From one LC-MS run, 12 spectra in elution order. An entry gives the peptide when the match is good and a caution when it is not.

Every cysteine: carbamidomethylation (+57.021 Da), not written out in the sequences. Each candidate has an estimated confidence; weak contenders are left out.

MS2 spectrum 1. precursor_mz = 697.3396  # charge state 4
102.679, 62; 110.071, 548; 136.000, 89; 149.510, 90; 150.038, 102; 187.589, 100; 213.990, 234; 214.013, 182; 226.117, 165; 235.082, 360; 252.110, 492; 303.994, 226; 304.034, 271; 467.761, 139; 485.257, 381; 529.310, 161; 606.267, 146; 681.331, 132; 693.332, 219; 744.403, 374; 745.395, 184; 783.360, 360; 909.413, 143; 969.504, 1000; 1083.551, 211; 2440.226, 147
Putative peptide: NHSGKDSHSNTLSISHNPQSQGISPR at M+1
Match confidence: 50%
Next best: NHSGKDSHSN[Deamidated]TLSISHNPQSQGISPR (5%); other (45%)
The extra dalton could be deamidation or an isotope peak.
Peak assignments for the leading candidate:
102.679, 62 (?); 110.071, 548 (immonium H); 136.000, 89 (?); 149.510, 90 (?); 150.038, 102 (?); 187.589, 100 (?); 213.990, 234 (?); 214.013, 182 (?); 226.117, 165 (int PQ); 235.082, 360 (b2-17); 252.110, 492 (b2); 303.994, 226 (?); 304.034, 271 (?); 467.761, 139 (?); 485.257, 381 (y9^2); 529.310, 161 (y5); 606.267, 146 (?); 681.331, 132 (b19^3); 693.332, 219 (?); 744.403, 374 (y7); 745.395, 184 (?); 783.360, 360 (b15^2); 909.413, 143 (?); 969.504, 1000 (y9); 1083.551, 211 (y10); 2440.226, 147 (?)

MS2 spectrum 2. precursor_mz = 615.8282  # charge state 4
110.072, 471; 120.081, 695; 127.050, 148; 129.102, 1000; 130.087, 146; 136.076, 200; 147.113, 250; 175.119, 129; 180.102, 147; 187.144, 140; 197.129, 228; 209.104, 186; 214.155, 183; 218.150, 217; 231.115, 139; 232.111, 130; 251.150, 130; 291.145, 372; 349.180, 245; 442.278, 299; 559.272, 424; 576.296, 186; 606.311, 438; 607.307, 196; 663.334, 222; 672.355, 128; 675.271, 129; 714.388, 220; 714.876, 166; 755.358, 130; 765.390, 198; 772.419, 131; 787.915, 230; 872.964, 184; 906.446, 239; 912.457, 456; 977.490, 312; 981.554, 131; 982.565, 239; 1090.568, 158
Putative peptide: QITKEN[Deamidated]GIFSIHLADKSTEQAK at M+1
Match confidence: 85%
Next best: other (15%)
Taxon: Helicobacter cinaedi
Peak assignments:
110.072, 471 (immonium H); 120.081, 695 (immonium F); 127.050, 148 (?); 129.102, 1000 (y1-18); 130.087, 146 (y1-17); 136.076, 200 (?); 147.113, 250 (y1); 175.119, 129 (?); 180.102, 147 (?); 187.144, 140 (?); 197.129, 228 (?); 209.104, 186 (?); 214.155, 183 (a2); 218.150, 217 (y2); 231.115, 139 (?); 232.111, 130 (?); 251.150, 130 (int IH); 291.145, 372 (?); 349.180, 245 (b6-18^2); 442.278, 299 (?); 559.272, 424 (y5-17); 576.296, 186 (y5); 606.311, 438 (?); 607.307, 196 (?); 663.334, 222 (y6); 672.355, 128 (?); 675.271, 129 (?); 714.388, 220 (y13^2); 714.876, 166 (?); 755.358, 130 (b7-17); 765.390, 198 (?); 772.419, 131 (?); 787.915, 230 (y14^2); 872.964, 184 (y16^2); 906.446, 239 (y8); 912.457, 456 (?); 977.490, 312 (y9); 981.554, 131 (?); 982.565, 239 (?); 1090.568, 158 (y10)

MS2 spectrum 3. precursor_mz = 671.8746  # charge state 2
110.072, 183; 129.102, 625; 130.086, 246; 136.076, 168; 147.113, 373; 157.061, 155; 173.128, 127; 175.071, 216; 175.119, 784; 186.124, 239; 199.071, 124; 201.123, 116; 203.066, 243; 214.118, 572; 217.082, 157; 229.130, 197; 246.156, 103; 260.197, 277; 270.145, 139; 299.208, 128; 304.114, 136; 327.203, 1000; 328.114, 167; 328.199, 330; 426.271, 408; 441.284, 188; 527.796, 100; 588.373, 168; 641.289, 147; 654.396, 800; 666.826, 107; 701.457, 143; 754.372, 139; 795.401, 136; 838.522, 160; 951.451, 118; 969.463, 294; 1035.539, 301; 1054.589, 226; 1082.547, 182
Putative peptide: SSISEHITNILK at M+1
Match confidence: 99%
Next best: none in contention
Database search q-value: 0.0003
Peak assignments:
110.072, 183 (immonium H); 129.102, 625 (y1-18); 130.086, 246 (y1-17); 136.076, 168 (?); 147.113, 373 (y1); 157.061, 155 (b2-18); 173.128, 127 (?); 175.071, 216 (b2); 175.119, 784 (?); 186.124, 239 (?); 199.071, 124 (?); 201.123, 116 (?); 203.066, 243 (?); 214.118, 572 (?); 217.082, 157 (?); 229.130, 197 (?); 246.156, 103 (?); 260.197, 277 (y2); 270.145, 139 (b3-18); 299.208, 128 (?); 304.114, 136 (?); 327.203, 1000 (?); 328.114, 167 (?); 328.199, 330 (?); 426.271, 408 (?); 441.284, 188 (?); 527.796, 100 (y9^2); 588.373, 168 (y5); 641.289, 147 (b6); 654.396, 800 (?); 666.826, 107 (?); 701.457, 143 (y6); 754.372, 139 (b7); 795.401, 136 (?); 838.522, 160 (y7); 951.451, 118 (b9-18); 969.463, 294 (b9); 1035.539, 301 (?); 1054.589, 226 (y9); 1082.547, 182 (b10)

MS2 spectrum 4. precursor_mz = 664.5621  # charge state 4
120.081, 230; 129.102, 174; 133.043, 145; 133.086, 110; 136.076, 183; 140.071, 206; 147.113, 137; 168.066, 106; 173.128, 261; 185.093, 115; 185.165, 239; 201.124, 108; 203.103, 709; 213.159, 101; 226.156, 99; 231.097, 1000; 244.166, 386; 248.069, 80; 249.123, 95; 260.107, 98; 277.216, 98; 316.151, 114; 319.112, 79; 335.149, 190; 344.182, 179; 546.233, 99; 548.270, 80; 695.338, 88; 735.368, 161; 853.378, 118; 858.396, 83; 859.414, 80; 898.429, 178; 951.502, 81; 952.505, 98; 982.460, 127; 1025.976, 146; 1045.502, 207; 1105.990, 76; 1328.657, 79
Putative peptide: TEIVCSSCGGHLGHIFYGEGFTPK at M+2
Match confidence: 90%
Next best: none in contention
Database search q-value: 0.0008
Peak assignments:
120.081, 230 (immonium F); 129.102, 174 (y1-18); 133.043, 145 (immonium C(cam)); 133.086, 110 (?); 136.076, 183 (immonium Y); 140.071, 206 (?); 147.113, 137 (y1); 168.066, 106 (?); 173.128, 261 (?); 185.093, 115 (?); 185.165, 239 (int IV-28); 201.124, 108 (?); 203.103, 709 (a2); 213.159, 101 (int IV); 226.156, 99 (y2-18); 231.097, 1000 (b2); 244.166, 386 (y2); 248.069, 80 (int CS); 249.123, 95 (int FT); 260.107, 98 (int VC); 277.216, 98 (?); 316.151, 114 (?); 319.112, 79 (?); 335.149, 190 (?); 344.182, 179 (b3); 546.233, 99 (?); 548.270, 80 (?); 695.338, 88 (?); 735.368, 161 (y7); 853.378, 118 (?); 858.396, 83 (?); 859.414, 80 (?); 898.429, 178 (y8); 951.502, 81 (?); 952.505, 98 (?); 982.460, 127 (y18^2); 1025.976, 146 (y19^2); 1045.502, 207 (y9); 1105.990, 76 (y20^2); 1328.657, 79 (?)

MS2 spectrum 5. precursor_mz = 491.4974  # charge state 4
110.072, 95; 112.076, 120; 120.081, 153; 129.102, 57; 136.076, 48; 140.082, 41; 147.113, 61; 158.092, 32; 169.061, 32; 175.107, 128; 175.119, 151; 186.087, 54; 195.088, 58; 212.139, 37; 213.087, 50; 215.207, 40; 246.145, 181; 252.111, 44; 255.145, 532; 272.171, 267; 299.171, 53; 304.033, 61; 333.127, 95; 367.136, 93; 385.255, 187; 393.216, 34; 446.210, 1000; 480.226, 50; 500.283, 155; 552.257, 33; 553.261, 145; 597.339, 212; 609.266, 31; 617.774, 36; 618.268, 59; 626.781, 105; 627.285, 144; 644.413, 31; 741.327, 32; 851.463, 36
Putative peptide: DGGHIFNLGHGM[Oxidation]LPDLPR at M+1
Match confidence: 99%
Next best: none in contention
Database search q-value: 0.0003 | Taxon: Helicobacter cinaedi
Peak assignments:
110.072, 95 (immonium H); 112.076, 120 (?); 120.081, 153 (immonium F); 129.102, 57 (?); 136.076, 48 (?); 140.082, 41 (?); 147.113, 61 (?); 158.092, 32 (y1-17); 169.061, 32 (?); 175.107, 128 (?); 175.119, 151 (y1); 186.087, 54 (?); 195.088, 58 (int GH); 212.139, 37 (?); 213.087, 50 (int PD); 215.207, 40 (?); 246.145, 181 (?); 252.111, 44 (int GGH); 255.145, 532 (y2-17); 272.171, 267 (y2); 299.171, 53 (y5^2); 304.033, 61 (?); 333.127, 95 (?); 367.136, 93 (b4); 385.255, 187 (y3); 393.216, 34 (?); 446.210, 1000 (?); 480.226, 50 (b5); 500.283, 155 (y4); 552.257, 33 (?); 553.261, 145 (b11^2); 597.339, 212 (y5); 609.266, 31 (?); 617.774, 36 (b12-18^2); 618.268, 59 (b12-17^2); 626.781, 105 (b12^2); 627.285, 144 (b6); 644.413, 31 (?); 741.327, 32 (b7); 851.463, 36 (?)

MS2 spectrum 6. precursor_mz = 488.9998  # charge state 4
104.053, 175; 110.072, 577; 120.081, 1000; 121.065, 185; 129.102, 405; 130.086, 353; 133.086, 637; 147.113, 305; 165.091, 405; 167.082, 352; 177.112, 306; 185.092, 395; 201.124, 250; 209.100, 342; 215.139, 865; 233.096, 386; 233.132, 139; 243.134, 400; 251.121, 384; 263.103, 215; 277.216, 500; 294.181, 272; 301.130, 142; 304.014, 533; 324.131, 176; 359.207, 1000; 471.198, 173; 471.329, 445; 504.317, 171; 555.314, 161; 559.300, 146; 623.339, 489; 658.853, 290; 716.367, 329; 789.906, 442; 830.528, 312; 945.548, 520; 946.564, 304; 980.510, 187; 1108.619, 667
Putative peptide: IEMFDAHYDAVRPIFK at M+1
Match confidence: 99%
Next best: none in contention
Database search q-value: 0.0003
Peak assignments:
104.053, 175 (immonium M); 110.072, 577 (immonium H); 120.081, 1000 (immonium F); 121.065, 185 (?); 129.102, 405 (y1-18); 130.086, 353 (y1-17); 133.086, 637 (?); 147.113, 305 (y1); 165.091, 405 (?); 167.082, 352 (?); 177.112, 306 (?); 185.092, 395 (?); 201.124, 250 (?); 209.100, 342 (?); 215.139, 865 (a2); 233.096, 386 (?); 233.132, 139 (?); 243.134, 400 (b2); 251.121, 384 (?); 263.103, 215 (int FD); 277.216, 500 (?); 294.181, 272 (y2); 301.130, 142 (int HY); 304.014, 533 (?); 324.131, 176 (int DAH); 359.207, 1000 (?); 471.198, 173 (int FDAH); 471.329, 445 (?); 504.317, 171 (y4); 555.314, 161 (?); 559.300, 146 (?); 623.339, 489 (y10^2); 658.853, 290 (y11^2); 716.367, 329 (y12^2); 789.906, 442 (y13^2); 830.528, 312 (y7); 945.548, 520 (y8); 946.564, 304 (?); 980.510, 187 (?); 1108.619, 667 (y9)

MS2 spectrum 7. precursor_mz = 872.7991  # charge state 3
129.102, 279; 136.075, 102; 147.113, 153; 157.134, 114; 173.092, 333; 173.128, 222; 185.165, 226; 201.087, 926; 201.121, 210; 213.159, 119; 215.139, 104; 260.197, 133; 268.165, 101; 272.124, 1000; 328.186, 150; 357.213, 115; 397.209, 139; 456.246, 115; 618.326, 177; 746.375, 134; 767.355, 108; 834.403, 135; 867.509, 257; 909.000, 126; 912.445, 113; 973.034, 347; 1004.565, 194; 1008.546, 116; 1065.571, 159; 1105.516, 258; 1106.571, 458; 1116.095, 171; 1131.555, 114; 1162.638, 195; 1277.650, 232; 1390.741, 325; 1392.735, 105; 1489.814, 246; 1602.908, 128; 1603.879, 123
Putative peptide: AEALTNAGADVLVLDSAHGHSINVLK at M+1
Match confidence: 99%
Next best: none in contention
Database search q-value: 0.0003 | Taxon: Helicobacter cinaedi
Peak assignments:
129.102, 279 (y1-18); 136.075, 102 (?); 147.113, 153 (y1); 157.134, 114 (?); 173.092, 333 (a2); 173.128, 222 (?); 185.165, 226 (int VL-28); 201.087, 926 (b2); 201.121, 210 (?); 213.159, 119 (int VL); 215.139, 104 (int LT); 260.197, 133 (y2); 268.165, 101 (?); 272.124, 1000 (b3); 328.186, 150 (int DVL); 357.213, 115 (?); 397.209, 139 (?); 456.246, 115 (?); 618.326, 177 (?); 746.375, 134 (?); 767.355, 108 (?); 834.403, 135 (?); 867.509, 257 (y8); 909.000, 126 (y17^2); 912.445, 113 (?); 973.034, 347 (y19^2); 1004.565, 194 (y9); 1008.546, 116 (y20^2); 1065.571, 159 (y21^2); 1105.516, 258 (?); 1106.571, 458 (?); 1116.095, 171 (y22^2); 1131.555, 114 (?); 1162.638, 195 (y11); 1277.650, 232 (y12); 1390.741, 325 (y13); 1392.735, 105 (?); 1489.814, 246 (y14); 1602.908, 128 (y15); 1603.879, 123 (?)

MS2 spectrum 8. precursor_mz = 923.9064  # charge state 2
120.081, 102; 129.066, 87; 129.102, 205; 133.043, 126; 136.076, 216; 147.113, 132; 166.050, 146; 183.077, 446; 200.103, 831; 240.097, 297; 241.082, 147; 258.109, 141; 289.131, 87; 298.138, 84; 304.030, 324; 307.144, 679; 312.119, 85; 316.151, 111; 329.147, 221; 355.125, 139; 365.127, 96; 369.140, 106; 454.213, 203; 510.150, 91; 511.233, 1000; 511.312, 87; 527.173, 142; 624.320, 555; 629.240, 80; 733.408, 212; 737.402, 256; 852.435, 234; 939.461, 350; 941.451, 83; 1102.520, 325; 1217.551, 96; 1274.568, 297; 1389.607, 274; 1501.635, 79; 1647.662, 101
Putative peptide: AQEQN[Deamidated]GDYSDILGFCK at M+1
Match confidence: 90%
Next best: none in contention
Taxon: Helicobacter cinaedi
Peak assignments:
120.081, 102 (immonium F); 129.066, 87 (?); 129.102, 205 (y1-18); 133.043, 126 (immonium C(cam)); 136.076, 216 (immonium Y); 147.113, 132 (y1); 166.050, 146 (?); 183.077, 446 (b2-17); 200.103, 831 (b2); 240.097, 297 (int QE-18); 241.082, 147 (?); 258.109, 141 (int QE); 289.131, 87 (y2-18); 298.138, 84 (int SDI-18); 304.030, 324 (?); 307.144, 679 (y2); 312.119, 85 (b3-17); 316.151, 111 (int SDI); 329.147, 221 (b3); 355.125, 139 (?); 365.127, 96 (int GFC); 369.140, 106 (?); 454.213, 203 (y3); 510.150, 91 (?); 511.233, 1000 (y4); 511.312, 87 (?); 527.173, 142 (?); 624.320, 555 (y5); 629.240, 80 (?); 733.408, 212 (?); 737.402, 256 (y6); 852.435, 234 (y7); 939.461, 350 (y8); 941.451, 83 (?); 1102.520, 325 (y9); 1217.551, 96 (y10); 1274.568, 297 (y11); 1389.607, 274 (y12); 1501.635, 79 (?); 1647.662, 101 (?)

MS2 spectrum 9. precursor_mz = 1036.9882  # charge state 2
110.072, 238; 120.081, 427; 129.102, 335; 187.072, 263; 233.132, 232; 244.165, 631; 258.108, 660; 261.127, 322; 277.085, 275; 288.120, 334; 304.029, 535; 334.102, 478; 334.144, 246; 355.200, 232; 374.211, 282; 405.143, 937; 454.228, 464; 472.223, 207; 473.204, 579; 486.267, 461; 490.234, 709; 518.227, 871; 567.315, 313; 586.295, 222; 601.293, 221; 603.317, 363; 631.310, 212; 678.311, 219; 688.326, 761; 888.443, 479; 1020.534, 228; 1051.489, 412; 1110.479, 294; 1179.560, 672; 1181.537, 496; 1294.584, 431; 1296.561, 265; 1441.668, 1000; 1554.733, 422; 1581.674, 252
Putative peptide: AGEM[Oxidation]LIFDGAYSLSDNQPK at M+1
Match confidence: 99%
Next best: none in contention
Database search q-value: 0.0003 | Taxon: Helicobacter cinaedi
Peak assignments:
110.072, 238 (?); 120.081, 427 (immonium F); 129.102, 335 (y1-18); 187.072, 263 (int GE); 233.132, 232 (int M[Oxidation]L-28); 244.165, 631 (y2); 258.108, 660 (b3); 261.127, 322 (int M[Oxidation]L); 277.085, 275 (int EM[Oxidation]); 288.120, 334 (?); 304.029, 535 (?); 334.102, 478 (?); 334.144, 246 (?); 355.200, 232 (y3-17); 374.211, 282 (int M[Oxidation]LI); 405.143, 937 (b4); 454.228, 464 (b5-64); 472.223, 207 (?); 473.204, 579 (?); 486.267, 461 (y4); 490.234, 709 (a5); 518.227, 871 (b5); 567.315, 313 (b6-64); 586.295, 222 (?); 601.293, 221 (y5); 603.317, 363 (a6); 631.310, 212 (b6); 678.311, 219 (?); 688.326, 761 (y6); 888.443, 479 (y8); 1020.534, 228 (?); 1051.489, 412 (?); 1110.479, 294 (?); 1179.560, 672 (y11); 1181.537, 496 (?); 1294.584, 431 (y12); 1296.561, 265 (?); 1441.668, 1000 (y13); 1554.733, 422 (y14); 1581.674, 252 (?)

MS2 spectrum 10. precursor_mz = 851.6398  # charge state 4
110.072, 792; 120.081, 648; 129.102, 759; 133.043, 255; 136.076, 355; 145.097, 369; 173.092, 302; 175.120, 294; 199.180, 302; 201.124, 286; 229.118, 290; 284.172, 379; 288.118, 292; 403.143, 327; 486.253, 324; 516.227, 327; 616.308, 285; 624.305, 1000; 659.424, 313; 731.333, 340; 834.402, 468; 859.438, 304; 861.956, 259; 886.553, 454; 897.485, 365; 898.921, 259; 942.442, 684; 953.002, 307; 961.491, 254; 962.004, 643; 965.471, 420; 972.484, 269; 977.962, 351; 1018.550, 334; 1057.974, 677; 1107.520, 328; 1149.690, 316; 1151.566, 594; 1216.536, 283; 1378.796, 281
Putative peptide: AKDMGLDLQGCVCASEAFFPFRDSVDMAHK at M+1
Match confidence: 90%
Next best: none in contention
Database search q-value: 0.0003 | Taxon: Helicobacter cinaedi
Peak assignments:
110.072, 792 (immonium H); 120.081, 648 (immonium F); 129.102, 759 (y1-18); 133.043, 255 (immonium C(cam)); 136.076, 355 (?); 145.097, 369 (?); 173.092, 302 (?); 175.120, 294 (?); 199.180, 302 (?); 201.124, 286 (?); 229.118, 290 (?); 284.172, 379 (y2); 288.118, 292 (int ASE); 403.143, 327 (?); 486.253, 324 (y4); 516.227, 327 (?); 616.308, 285 (b6); 624.305, 1000 (?); 659.424, 313 (?); 731.333, 340 (b7); 834.402, 468 (y14^2); 859.438, 304 (?); 861.956, 259 (?); 886.553, 454 (?); 897.485, 365 (?); 898.921, 259 (y15^2); 942.442, 684 (y16^2); 953.002, 307 (?); 961.491, 254 (?); 962.004, 643 (?); 965.471, 420 (?); 972.484, 269 (b9); 977.962, 351 (y17^2); 1018.550, 334 (?); 1057.974, 677 (y18^2); 1107.520, 328 (y19^2); 1149.690, 316 (?); 1151.566, 594 (?); 1216.536, 283 (?); 1378.796, 281 (?)

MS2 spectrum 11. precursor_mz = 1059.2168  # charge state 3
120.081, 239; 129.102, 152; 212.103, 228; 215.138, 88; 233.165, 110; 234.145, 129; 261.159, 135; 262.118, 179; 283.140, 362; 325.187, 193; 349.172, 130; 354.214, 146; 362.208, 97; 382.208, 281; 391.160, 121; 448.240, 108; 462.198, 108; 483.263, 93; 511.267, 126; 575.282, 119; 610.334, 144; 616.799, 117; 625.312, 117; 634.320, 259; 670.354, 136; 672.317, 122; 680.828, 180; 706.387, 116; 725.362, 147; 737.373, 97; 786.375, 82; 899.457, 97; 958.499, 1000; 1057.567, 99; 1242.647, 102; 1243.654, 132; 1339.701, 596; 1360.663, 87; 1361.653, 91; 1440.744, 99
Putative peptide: FNEALKENTNAQIFLTPGGAVPNIWVDSK at M+2
Match confidence: 99%
Next best: none in contention
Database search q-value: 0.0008 | Taxon: Helicobacter cinaedi
Peak assignments:
120.081, 239 (immonium F); 129.102, 152 (y1-18); 212.103, 228 (int PN); 215.138, 88 (int LT); 233.165, 110 (int IF-28); 234.145, 129 (y2); 261.159, 135 (int IF); 262.118, 179 (b2); 283.140, 362 (int PGGA); 325.187, 193 (int PNI); 349.172, 130 (y3); 354.214, 146 (?); 362.208, 97 (int FLT); 382.208, 281 (int AVPN); 391.160, 121 (b3); 448.240, 108 (y4); 462.198, 108 (b4); 483.263, 93 (?); 511.267, 126 (int PNIW); 575.282, 119 (b5); 610.334, 144 (int PNIWV); 616.799, 117 (b11^2); 625.312, 117 (?); 634.320, 259 (y5); 670.354, 136 (y13^2); 672.317, 122 (b12-17^2); 680.828, 180 (b12^2); 706.387, 116 (?); 725.362, 147 (int PNIWVD); 737.373, 97 (b13^2); 786.375, 82 (?); 899.457, 97 (?); 958.499, 1000 (y8); 1057.567, 99 (y9); 1242.647, 102 (y12); 1243.654, 132 (y12+i); 1339.701, 596 (y13); 1360.663, 87 (?); 1361.653, 91 (?); 1440.744, 99 (y14)

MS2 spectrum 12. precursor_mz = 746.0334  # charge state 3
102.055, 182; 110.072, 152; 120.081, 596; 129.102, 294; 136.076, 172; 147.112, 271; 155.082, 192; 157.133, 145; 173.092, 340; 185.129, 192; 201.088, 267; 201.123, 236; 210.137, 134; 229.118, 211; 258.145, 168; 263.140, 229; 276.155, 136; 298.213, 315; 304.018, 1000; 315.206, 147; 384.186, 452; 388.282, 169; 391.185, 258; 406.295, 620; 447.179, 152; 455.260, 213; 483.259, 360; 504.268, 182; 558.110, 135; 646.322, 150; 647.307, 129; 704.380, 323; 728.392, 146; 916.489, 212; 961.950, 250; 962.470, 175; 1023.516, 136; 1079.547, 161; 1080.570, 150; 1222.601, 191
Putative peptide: EALN[Deamidated]ATQHFEEFLSLIDEK at M+1
Match confidence: 70%
Next best: EALNATQ[Deamidated]HFEEFLSLIDEK at M+1 (15%); other (15%)
Peak assignments for the leading candidate:
102.055, 182 (a1); 110.072, 152 (immonium H); 120.081, 596 (immonium F); 129.102, 294 (y1-18); 136.076, 172 (?); 147.112, 271 (y1); 155.082, 192 (?); 157.133, 145 (?); 173.092, 340 (a2); 185.129, 192 (?); 201.088, 267 (b2); 201.123, 236 (?); 210.137, 134 (?); 229.118, 211 (?); 258.145, 168 (y2-18); 263.140, 229 (?); 276.155, 136 (y2); 298.213, 315 (?); 304.018, 1000 (?); 315.206, 147 (?); 384.186, 452 (?); 388.282, 169 (?); 391.185, 258 (y3); 406.295, 620 (?); 447.179, 152 (?); 455.260, 213 (?); 483.259, 360 (?); 504.268, 182 (y4); 558.110, 135 (?); 646.322, 150 (?); 647.307, 129 (?); 704.380, 323 (y6); 728.392, 146 (?); 916.489, 212 (?); 961.950, 250 (?); 962.470, 175 (?); 1023.516, 136 (?); 1079.547, 161 (?); 1080.570, 150 (?); 1222.601, 191 (y10)

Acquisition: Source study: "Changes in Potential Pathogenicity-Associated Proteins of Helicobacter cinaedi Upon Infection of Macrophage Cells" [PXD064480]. Species sampled: Helicobacter cinaedi CCUG 18818 = ATCC BAA-847. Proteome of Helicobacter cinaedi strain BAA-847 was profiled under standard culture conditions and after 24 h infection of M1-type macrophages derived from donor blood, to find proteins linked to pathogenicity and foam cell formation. Sample details: strain: ATCC BAA-847. Proteins were proteolysed with trypsin. The instrument was Q Exactive HF.